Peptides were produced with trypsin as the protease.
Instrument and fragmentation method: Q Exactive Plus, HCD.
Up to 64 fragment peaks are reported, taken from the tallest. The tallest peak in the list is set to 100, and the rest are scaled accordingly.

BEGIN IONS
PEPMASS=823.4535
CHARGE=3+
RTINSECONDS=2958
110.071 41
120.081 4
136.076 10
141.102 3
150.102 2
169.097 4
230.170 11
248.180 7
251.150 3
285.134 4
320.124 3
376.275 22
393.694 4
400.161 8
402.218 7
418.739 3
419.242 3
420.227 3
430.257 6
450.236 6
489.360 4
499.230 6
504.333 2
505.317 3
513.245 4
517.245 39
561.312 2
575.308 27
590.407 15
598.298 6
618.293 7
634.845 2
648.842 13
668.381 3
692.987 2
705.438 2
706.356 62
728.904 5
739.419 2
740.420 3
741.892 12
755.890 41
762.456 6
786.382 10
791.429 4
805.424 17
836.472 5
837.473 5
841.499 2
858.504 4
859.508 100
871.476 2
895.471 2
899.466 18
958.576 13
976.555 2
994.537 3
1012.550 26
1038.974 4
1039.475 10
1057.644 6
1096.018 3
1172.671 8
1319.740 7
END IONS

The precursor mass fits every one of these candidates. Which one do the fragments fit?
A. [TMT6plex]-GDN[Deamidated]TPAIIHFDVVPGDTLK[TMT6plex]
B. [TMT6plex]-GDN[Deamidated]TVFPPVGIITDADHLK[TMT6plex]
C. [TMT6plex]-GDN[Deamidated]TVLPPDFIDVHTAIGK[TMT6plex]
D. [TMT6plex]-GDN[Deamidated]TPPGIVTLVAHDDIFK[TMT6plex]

Final answer: A, [TMT6plex]-GDN[Deamidated]TPAIIHFDVVPGDTLK[TMT6plex].

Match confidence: 0.99
Interpreted peaks: 376.275 = y(1) | 489.360 = y(2) | 590.407 = y(3) | 705.438 = y(4) | 762.456 = y(5) | 859.508 = y(6) | 430.257 = y(6)++ | 958.576 = y(7) | 1057.644 = y(8) | 1172.671 = y(9) | 1319.740 = y(10) | 728.904 = y(11)++ | 976.555 = y(16)++ | 402.218 = b(2) | 517.245 = b(3) | 618.293 = b(4) | 786.382 = b(6) | 899.466 = b(7) | 1012.550 = b(8) | 575.308 = b(9)++ | 648.842 = b(10)++ | 706.356 = b(11)++ | 755.890 = b(12)++ | 805.424 = b(13)++ | 841.499 = y(6)-H2O | 499.230 = b(3)-H2O | 994.537 = b(8)-H2O | 871.476 = a(7) | 141.102 = int(PA-CO) | 169.097 = int(PA) | 251.150 = int(IH) | 285.134 = int(HF) | 400.161 = int(HFD) | 513.245 = int(IHFD) | 110.071 = imm H | 120.081 = imm F | 230.170 = cleaved tag